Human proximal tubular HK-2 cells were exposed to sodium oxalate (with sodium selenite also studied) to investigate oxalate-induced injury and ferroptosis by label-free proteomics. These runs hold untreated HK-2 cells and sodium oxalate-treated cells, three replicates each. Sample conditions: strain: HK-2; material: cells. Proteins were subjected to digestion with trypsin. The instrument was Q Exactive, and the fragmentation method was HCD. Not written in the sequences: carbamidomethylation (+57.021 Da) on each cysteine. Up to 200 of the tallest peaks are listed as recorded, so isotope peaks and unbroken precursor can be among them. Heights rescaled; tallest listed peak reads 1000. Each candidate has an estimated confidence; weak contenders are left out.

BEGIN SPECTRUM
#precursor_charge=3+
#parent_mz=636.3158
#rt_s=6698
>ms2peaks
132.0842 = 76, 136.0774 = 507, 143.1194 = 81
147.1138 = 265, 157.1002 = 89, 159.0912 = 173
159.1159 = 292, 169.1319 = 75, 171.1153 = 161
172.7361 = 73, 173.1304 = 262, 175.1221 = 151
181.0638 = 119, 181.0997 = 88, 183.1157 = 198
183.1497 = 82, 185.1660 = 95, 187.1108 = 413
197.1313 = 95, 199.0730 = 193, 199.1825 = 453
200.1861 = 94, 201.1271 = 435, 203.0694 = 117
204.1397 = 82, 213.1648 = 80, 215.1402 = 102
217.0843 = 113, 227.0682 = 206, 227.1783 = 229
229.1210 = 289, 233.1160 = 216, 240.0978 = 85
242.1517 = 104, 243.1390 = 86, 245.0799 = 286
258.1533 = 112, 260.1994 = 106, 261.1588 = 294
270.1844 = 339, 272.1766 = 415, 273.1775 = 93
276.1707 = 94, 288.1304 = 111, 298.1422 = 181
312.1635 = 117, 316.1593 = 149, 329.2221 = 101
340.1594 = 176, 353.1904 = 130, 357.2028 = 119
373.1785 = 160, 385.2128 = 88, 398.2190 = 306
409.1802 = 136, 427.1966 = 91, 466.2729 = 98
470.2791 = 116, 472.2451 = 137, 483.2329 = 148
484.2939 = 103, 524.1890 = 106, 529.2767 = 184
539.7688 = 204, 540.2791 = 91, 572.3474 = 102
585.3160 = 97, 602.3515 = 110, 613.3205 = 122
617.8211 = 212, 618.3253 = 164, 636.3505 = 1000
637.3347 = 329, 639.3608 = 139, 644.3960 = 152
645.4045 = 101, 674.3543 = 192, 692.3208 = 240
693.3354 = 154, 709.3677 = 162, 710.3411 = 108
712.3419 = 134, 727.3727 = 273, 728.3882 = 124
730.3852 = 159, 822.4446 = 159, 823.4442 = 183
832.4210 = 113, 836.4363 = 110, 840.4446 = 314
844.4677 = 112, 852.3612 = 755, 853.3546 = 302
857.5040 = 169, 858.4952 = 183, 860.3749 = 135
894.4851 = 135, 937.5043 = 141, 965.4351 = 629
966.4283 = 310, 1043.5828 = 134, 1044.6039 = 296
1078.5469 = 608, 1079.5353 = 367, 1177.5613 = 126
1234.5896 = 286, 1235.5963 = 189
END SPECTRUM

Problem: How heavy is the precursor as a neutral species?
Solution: From (m/z − 1.00728) × 3 we get 1905.926 Da.

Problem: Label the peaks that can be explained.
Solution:
147.11: y1+
261.16: y2+
398.22: y3+
692.32: y5+
852.36: y6+
965.44: y7+
483.23: y7++
1078.55: y8+
539.77: y8++
617.82: y10++
674.35: y11++
245.08: b2+
709.37: y12-NH3++
227.07: b2-H2O+
340.16: b3-H2O+
217.08: a2+
270.18: internal LGV
136.08: immonium Y
618.33: y10++ M+1

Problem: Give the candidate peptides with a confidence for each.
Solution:
1) EDLDSLGVLICYMHNK | 99%

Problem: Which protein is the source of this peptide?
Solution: Acyl-coenzyme A thioesterase 9, mitochondrial (ACOT9, Q9Y305), residues 118 to 133.